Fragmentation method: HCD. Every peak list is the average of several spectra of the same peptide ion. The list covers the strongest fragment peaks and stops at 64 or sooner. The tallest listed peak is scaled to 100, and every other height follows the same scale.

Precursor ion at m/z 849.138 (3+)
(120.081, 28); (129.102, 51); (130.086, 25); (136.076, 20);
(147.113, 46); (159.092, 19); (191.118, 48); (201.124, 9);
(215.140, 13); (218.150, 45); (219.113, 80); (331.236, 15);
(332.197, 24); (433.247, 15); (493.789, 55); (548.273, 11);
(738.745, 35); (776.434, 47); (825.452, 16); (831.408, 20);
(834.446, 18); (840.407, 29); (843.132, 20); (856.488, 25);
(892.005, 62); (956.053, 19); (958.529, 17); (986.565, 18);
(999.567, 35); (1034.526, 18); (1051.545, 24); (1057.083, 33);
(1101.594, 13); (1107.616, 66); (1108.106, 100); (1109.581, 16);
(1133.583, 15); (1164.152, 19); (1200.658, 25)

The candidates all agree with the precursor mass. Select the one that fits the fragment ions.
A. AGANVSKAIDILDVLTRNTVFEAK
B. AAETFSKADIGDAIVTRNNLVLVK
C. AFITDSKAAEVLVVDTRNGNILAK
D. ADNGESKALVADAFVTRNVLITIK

AFITDSKAAEVLVVDTRNGNILAK, labeled C. Count the b and y ions that match: 2 for A, 2 for B, 23 for C and 2 for D.

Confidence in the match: 99%
Annotated peaks:
* 120.081 = imm F
* 129.102 = y1-H2O
* 130.086 = y1-NH3
* 147.113 = y1
* 191.118 = a2
* 201.124 = y2-NH3
* 215.140 = int IT
* 218.150 = y2
* 219.113 = b2
* 331.236 = y3
* 332.197 = b3
* 433.247 = b4
* 493.789 = y9++
* 548.273 = b5
* 738.745 = y21+++
* 776.434 = y22+++
* 825.452 = y23+++
* 834.446 = b8
* 843.132 = p-H2O+++
* 856.488 = y16++
* 892.005 = y17++
* 956.053 = y18++
* 986.565 = y9
* 999.567 = y19++
* 1034.526 = b10
* 1051.545 = b20++
* 1057.083 = y20++
* 1101.594 = y10
* 1107.616 = y21++
* 1108.106 = b21++
* 1133.583 = b11
* 1164.152 = y22++
* 1200.658 = y11